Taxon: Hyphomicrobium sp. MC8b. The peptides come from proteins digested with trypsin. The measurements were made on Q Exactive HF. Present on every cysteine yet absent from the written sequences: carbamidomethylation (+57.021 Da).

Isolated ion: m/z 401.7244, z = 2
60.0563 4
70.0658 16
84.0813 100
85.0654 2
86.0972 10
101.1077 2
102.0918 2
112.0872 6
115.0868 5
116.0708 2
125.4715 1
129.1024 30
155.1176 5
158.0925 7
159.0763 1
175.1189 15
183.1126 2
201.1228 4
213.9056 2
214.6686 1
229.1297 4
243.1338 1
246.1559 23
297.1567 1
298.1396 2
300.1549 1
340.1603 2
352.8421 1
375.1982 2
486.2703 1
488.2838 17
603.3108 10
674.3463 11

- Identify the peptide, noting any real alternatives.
  KADIEAR
Confidence in the match: 99%

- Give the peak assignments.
  175.1189 is y(1) | 246.1559 is y(2) | 375.1982 is y(3) | 488.2838 is y(4) | 603.3108 is y(5) | 674.3463 is y(6) | 158.0925 is y(1)-NH3 | 229.1297 is y(2)-NH3 | 183.1126 is b(2)-NH3 | 297.1567 is b(3)-H2O | 298.1396 is b(3)-NH3 | 101.1077 is a(1) | 300.1549 is int. ADI | 84.0813 is K-NH3 immonium | 86.0972 is L/I immonium | 112.0872 is R-NH3 immonium